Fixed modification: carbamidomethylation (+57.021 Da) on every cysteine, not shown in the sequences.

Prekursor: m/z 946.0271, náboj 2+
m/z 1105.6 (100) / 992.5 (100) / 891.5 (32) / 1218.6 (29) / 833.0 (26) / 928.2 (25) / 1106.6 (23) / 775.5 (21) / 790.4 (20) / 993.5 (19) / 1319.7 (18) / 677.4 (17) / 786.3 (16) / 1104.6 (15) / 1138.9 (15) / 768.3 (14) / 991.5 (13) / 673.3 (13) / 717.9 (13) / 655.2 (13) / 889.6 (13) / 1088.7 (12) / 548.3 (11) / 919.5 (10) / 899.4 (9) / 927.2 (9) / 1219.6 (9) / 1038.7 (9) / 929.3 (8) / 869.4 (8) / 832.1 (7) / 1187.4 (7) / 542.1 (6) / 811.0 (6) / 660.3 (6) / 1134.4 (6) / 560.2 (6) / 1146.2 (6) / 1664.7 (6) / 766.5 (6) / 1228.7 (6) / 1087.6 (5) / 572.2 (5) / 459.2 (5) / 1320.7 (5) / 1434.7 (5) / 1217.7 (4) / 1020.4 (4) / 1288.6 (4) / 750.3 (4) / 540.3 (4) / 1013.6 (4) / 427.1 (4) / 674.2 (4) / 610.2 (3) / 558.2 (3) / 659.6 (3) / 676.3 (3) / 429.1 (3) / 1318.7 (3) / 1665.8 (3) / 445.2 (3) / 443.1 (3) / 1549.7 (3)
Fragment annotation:
548.3 y(4)
677.4 y(5)
790.4 y(6)
891.5 y(7)
992.5 y(8)
1105.6 y(9)
1218.6 y(10)
1319.7 y(11)
1434.7 y(12)
717.9 y(12)(2+)
1549.7 y(13)
775.5 y(13)(2+)
1664.7 y(14)
833.0 y(14)(2+)
889.6 y(15)(2+)
572.2 b(5)
673.3 b(6)
786.3 b(7)
899.4 b(8)
1087.6 y(9)-18
766.5 y(13)-18(2+)
655.2 b(6)-18
768.3 b(7)-18
429.1 a(4)
674.2 b(6)+i
993.5 y(8)+i
1106.6 y(9)+i
1219.6 y(10)+i
1320.7 y(11)+i
1665.8 y(14)+i
Leading candidate: ILDDDTIITTLENLK[Label:13C(6)15N(2)]R[Label:13C(6)15N(4)] (prob. 99%)
Mods: a heavy SILAC label on K15 and a heavy SILAC label on R16
Chemical formula: C69[13C]12H141N15[15N]6O29
Calculated mass: 1890.0429 Da
Explained intensity: 70%
Cleavages seen: 12 of 15
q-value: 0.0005
Protein's organism: Homo sapiens
Measured neutral mass: 1890.040 Da

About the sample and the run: Material from Homo sapiens was analysed. Sample conditions: strain: 293T; material: cell lysate; extract: streptavidin affinity purification. The proteins underwent trypsin digestion. Mass spectrometer used: LTQ Orbitrap Velos. Fragment tolerance: 0.5 m/z.